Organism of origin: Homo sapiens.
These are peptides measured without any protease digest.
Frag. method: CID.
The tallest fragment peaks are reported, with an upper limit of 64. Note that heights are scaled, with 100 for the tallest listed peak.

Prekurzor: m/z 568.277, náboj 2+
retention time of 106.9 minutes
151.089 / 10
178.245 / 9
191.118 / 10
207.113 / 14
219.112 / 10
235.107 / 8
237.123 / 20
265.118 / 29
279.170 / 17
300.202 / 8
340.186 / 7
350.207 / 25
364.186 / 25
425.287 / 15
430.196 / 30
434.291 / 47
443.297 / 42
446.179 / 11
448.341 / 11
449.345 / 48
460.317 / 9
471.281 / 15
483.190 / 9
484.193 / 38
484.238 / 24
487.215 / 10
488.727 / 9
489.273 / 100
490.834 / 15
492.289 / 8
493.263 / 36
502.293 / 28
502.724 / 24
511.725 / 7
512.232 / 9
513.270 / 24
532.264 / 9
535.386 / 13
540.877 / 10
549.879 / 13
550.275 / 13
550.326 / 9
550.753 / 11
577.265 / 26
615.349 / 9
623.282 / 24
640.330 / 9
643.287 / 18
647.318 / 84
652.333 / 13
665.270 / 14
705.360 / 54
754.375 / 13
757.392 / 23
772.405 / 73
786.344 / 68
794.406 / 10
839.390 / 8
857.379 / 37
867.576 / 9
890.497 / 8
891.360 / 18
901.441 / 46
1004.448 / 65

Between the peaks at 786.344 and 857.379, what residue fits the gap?
The match is alanine (A): gap 71.035, residue mass 71.037.

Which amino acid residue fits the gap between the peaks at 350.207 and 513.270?
The match is tyrosine (Y): gap 163.063, residue mass 163.063.

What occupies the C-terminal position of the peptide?
Leucine or isoleucine, written L/I.

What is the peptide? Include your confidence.
TYNPFYAFL
Probability: 0.99

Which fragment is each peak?
- y2+, 279.170
- y3+, 350.207
- y4+, 513.270
- y6+, 757.392
- b2+, 265.118
- b5+, 623.282
- b6+, 786.344
- b7+, 857.379
- b8+, 1004.448
- a2+, 237.123

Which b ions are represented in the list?
b2, b5, b6, b7 and b8.

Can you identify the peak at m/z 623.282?
m/z 623.282 is identified as b5+, representing the first 5 residues (TYNPF), charge 1+.

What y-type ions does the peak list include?
y2, y3, y4 and y6.